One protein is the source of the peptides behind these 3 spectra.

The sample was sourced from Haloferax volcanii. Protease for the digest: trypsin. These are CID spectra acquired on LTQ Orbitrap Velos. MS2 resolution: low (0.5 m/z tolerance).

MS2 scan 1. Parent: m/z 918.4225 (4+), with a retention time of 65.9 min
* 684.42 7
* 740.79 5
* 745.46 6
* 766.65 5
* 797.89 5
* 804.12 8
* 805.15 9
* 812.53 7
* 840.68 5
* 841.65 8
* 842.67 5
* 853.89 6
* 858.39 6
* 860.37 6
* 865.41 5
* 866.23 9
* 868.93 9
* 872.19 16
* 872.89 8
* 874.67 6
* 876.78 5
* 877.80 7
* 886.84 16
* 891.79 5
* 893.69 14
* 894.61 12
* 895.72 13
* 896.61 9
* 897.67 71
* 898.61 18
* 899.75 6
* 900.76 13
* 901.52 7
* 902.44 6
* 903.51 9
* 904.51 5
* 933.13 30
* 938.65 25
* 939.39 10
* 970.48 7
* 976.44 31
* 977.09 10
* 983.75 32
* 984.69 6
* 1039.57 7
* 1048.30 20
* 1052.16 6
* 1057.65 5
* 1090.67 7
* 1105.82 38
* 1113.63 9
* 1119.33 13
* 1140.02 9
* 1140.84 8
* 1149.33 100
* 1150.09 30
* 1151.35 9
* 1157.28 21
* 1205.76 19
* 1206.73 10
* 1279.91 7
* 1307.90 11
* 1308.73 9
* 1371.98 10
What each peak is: [(684.42, "y11²⁺"), (868.93, "y14²⁺"), (897.67, "y15²⁺"), (983.75, "y17²⁺"), (1048.30, "y18²⁺"), (1105.82, "y19²⁺"), (1205.76, "y21²⁺"), (1307.90, "y23²⁺"), (872.19, "y23³⁺"), (1371.98, "y25²⁺"), (938.65, "y26³⁺"), (976.44, "y27³⁺"), (1119.33, "y31³⁺"), (745.46, "b7"), (858.39, "b8"), (1057.65, "b11"), (939.39, "b19²⁺"), (805.15, "y6 or y13²⁺"), (1149.33, "y9 or y20²⁺")]
Leading candidate: TTLSDNLLAGAGM[Oxidation]ISDETAGQQLAM[Oxidation]DTKEDEQER (confident, 99%)

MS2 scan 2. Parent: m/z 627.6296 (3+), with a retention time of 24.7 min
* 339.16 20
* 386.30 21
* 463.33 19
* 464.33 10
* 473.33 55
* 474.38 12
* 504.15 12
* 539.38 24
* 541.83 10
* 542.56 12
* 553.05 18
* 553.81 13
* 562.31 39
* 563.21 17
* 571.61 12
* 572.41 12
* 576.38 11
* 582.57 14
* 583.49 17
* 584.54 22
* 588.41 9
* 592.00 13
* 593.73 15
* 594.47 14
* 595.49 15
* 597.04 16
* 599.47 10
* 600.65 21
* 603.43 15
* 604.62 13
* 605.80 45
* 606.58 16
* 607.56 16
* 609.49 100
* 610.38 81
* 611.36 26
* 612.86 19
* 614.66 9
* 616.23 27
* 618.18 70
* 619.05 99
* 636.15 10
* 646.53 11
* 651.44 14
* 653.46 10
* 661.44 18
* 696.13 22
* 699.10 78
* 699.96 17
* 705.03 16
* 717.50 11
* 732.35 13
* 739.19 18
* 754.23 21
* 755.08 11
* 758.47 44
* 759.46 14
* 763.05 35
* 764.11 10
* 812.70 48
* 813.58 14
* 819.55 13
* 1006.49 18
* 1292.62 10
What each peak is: [(386.30, "y3"), (473.33, "y4"), (758.47, "y7"), (605.80, "y11²⁺"), (699.10, "y13²⁺"), (763.05, "y14²⁺"), (812.70, "y15²⁺"), (705.03, "b13²⁺"), (339.16, "b3-H2O"), (653.46, "b6-H2O"), (646.53, "b12-H2O²⁺"), (562.31, "y10²⁺ or b10²⁺"), (474.38, "y4 iso1"), (759.46, "y7 iso1")]
Leading candidate: EQVQGESHEVEGVSPNR (confident, 99%)

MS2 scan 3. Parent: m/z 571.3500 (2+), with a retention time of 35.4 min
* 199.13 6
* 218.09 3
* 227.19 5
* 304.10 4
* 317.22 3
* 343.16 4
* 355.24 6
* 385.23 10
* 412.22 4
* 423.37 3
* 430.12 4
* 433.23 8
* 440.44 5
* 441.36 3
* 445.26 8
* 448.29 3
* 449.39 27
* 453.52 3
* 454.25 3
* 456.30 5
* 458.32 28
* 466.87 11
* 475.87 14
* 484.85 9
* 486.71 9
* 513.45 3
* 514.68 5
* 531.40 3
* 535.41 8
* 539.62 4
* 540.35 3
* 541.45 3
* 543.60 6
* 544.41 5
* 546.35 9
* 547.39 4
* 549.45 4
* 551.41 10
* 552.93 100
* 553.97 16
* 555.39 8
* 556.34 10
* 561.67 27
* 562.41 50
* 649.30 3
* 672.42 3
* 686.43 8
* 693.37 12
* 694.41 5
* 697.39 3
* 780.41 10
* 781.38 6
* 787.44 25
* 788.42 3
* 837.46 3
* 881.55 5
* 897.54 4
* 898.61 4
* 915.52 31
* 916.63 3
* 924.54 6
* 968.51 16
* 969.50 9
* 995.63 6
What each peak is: [(218.09, "y2"), (317.22, "y3"), (445.26, "y4"), (686.43, "y6"), (787.44, "y7"), (915.52, "y8"), (458.32, "y8²⁺"), (227.19, "b2"), (355.24, "b3"), (456.30, "b4"), (697.39, "b6"), (924.54, "b8"), (995.63, "b9"), (556.34, "y5-NH3"), (385.23, "y7-H2O²⁺"), (897.54, "y8-H2O"), (449.39, "y8-H2O²⁺"), (551.41, "b5-H2O"), (199.13, "a2"), (562.41, "parent-H2O²⁺"), (788.42, "y7 iso1"), (916.63, "y8 iso1")]
Leading candidate: LIQTLQQVAK (confident, 99%)

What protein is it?
Elongation factor 2 (fusA, A0A558GC71).

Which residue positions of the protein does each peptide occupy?
TTLSDNLLAGAGMISDETAGQQLAMDTKEDEQER (35-68), LIQTLQQVAK (406-415), EQVQGESHEVEGVSPNR (467-483).

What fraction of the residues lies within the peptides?
8%, that is 61 of 727 residues.